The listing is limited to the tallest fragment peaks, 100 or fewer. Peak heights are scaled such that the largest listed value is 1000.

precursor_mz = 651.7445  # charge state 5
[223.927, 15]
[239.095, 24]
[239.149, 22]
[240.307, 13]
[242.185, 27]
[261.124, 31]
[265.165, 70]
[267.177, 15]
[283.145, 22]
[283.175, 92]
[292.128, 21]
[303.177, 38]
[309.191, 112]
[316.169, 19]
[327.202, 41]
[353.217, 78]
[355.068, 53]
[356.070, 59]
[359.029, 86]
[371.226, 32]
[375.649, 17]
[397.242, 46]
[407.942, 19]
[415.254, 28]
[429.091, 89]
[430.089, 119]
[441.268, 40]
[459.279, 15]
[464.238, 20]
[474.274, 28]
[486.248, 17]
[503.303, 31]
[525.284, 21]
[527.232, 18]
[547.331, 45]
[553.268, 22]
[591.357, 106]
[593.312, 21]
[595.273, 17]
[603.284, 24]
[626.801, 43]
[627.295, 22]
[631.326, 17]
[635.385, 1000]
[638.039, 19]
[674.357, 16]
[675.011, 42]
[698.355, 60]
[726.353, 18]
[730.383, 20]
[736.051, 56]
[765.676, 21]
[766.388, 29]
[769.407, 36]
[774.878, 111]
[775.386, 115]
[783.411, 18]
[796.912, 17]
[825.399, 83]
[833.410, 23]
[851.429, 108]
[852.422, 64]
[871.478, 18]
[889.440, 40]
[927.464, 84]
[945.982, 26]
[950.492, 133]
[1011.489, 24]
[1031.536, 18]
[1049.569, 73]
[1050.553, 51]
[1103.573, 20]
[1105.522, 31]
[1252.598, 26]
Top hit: ALTGHLEEVVLAMLKTPAQFDADELRGAMK (prob. 90%)
Precursor mass error: +0.7 ppm | Matched intensity: 32% | Bond coverage: 11 of 29 | Source protein: Annexin A1 (Anxa1, P10107) | Position in protein: 99-128 | Observed mass: 3253.686 Da | Stretches of unproven order: A1-E8, A12-M13, A18-Q19, D21-K30
Assignments:
y10: 1105.522
y10²⁺: 553.268
y11: 1252.598
y11²⁺: 626.801
y13²⁺: 726.353
y14²⁺: 774.878
y15²⁺: 825.399
y16²⁺: 889.440
y17²⁺: 945.982
y19³⁺: 698.355
y20²⁺: 1103.573
y20³⁺: 736.051
b8: 851.429
b9: 950.492
b10: 1049.569
b10²⁺: 525.284
y2-NH3: 261.124
b8-H2O: 833.410
b10-H2O: 1031.536
internal-KTP-H2O: 309.191
internal-LAM: 316.169
internal-KTP: 327.202
internal-EVVL: 441.268
internal-MLKT: 474.274
y14²⁺ 13C: 775.386

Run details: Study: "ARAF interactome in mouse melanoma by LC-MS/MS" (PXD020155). Source species: Mus musculus. The protein sample was treated with trypsin for digestion. The instrument in this experiment was Q Exactive HF-X; ions were fragmented by HCD.